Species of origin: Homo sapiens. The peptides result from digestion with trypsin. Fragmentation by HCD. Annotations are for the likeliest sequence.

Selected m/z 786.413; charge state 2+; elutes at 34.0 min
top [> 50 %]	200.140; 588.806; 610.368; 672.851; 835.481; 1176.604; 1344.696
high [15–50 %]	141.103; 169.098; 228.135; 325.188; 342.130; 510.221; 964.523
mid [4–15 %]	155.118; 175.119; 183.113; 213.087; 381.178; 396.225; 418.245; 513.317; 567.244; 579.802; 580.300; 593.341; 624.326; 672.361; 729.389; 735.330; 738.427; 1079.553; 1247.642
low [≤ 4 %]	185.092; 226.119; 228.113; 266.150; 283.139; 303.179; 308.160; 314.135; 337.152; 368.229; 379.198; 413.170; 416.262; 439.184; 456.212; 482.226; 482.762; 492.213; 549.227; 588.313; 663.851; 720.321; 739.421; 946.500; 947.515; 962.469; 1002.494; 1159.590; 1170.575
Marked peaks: 175.119 = y1 +R | 303.179 = y2 +Q | 416.262 = y3 +L | 513.317 = y4 +P | 610.368 = y5 +P | 738.427 = y6 +Q | 835.481 = y7 +P | 418.245 = y7^2 | 964.523 = y8 +Q(deam) | 482.762 = y8^2 | 1079.553 = y9 +D | 1176.604 = y10 +P | 588.806 = y10^2 | 1247.642 = y11 +A | 624.326 = y11^2 | 1344.696 = y12 +P | 672.851 = y12^2 | 729.389 = y13^2 +L | 228.135 = b2 +NL | 325.188 = b3 +P | 396.225 = b4 +A | 962.469 = b9 | 593.341 = y5-NH3 | 579.802 = y10-H2O^2 | 663.851 = y12-H2O^2 | 308.160 = b3-NH3 | 379.198 = b4-NH3 | 720.321 = b7-NH3 | 200.140 = a2 | 368.229 = a4 | 141.103 = internal-PA-CO | 169.098 = internal-PA | 185.092 = internal-PD-CO | 213.087 = internal-PD | 226.119 = internal-PQ | 266.150 = internal-PAP | 342.130 = internal-PDQ(deam) | 381.178 = internal-PAPD | 413.170 = internal-APDQ(deam) | 439.184 = internal-PDQ(deam)P | 510.221 = internal-PAPDQ(deam) | 567.244 = internal-PDQ(deam)PQ | 580.300 = y10-H2O^2 M+1
ID: NLPAPDQ(deam)PQPPLQR (0.99)
Modifications: deamidation on Q7
Monoisotopic mass: 1570.8104 Da
Bonds covered: 13 of 13
Protein match: Carbohydrate sulfotransferase 8 (CHST8, Q9H2A9)
Position in protein: 88-101
Organism: Homo sapiens